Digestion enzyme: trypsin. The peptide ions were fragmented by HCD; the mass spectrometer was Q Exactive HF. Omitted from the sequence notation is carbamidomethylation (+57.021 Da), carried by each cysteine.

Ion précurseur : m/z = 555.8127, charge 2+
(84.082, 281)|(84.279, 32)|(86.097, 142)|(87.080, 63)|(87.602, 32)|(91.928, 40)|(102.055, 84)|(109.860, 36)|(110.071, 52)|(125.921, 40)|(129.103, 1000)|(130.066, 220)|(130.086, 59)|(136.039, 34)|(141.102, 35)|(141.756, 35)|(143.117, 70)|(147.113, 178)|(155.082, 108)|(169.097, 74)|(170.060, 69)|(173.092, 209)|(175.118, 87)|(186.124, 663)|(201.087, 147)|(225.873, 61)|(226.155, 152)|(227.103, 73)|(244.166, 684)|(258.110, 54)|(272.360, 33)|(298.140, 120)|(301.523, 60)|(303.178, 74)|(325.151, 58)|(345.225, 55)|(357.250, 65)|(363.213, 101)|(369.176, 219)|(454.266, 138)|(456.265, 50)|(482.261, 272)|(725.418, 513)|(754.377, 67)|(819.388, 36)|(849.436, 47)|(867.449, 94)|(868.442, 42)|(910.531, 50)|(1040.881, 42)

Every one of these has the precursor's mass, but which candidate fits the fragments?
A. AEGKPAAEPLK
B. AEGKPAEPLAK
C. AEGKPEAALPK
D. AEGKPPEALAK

Chosen: C (AEGKPEAALPK). Count of matched b and y ions: 8 for A, 6 for B, 10 for C and 6 for D.

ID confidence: 0.99
Identified fragments: K-NH3 immonium = 84.082, L/I immonium = 86.097, E immonium = 102.055, y1-H2O = 129.103, y1-NH3 = 130.086, y1 = 147.113, a2 = 173.092, b2 = 201.087, y2-H2O = 226.155, y2 = 244.166, b3 = 258.110, b6-NH3++ = 298.140, y3 = 357.250, y7++ = 363.213, b4-NH3 = 369.176, int PEAAL = 482.261, y7 = 725.418, b8 = 754.377, b9-H2O = 849.436, b9 = 867.449, y9 = 910.531